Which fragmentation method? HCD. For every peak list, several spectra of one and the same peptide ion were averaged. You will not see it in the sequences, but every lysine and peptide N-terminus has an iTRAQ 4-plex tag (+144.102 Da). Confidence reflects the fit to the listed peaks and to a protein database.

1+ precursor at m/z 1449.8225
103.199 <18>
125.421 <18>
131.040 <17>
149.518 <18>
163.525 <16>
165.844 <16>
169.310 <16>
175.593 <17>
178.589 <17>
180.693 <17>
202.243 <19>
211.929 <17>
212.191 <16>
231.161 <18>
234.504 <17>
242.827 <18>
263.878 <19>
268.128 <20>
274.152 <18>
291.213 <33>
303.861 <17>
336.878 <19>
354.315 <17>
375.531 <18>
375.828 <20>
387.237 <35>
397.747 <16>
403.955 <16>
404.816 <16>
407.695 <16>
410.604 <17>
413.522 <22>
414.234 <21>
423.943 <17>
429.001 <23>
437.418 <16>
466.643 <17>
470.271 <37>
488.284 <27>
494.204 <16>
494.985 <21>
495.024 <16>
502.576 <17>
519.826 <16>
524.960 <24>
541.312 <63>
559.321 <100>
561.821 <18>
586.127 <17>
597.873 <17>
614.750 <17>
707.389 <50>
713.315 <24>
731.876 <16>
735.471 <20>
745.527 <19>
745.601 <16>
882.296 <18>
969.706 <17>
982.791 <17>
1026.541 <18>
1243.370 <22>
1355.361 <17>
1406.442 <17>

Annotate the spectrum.
274.152 b1, 291.213 y1, 387.237 b2, 488.284 b3, 559.321 b4, 707.389 y5

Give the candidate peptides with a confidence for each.
EITALAPSTMK
Estimated probability: 99%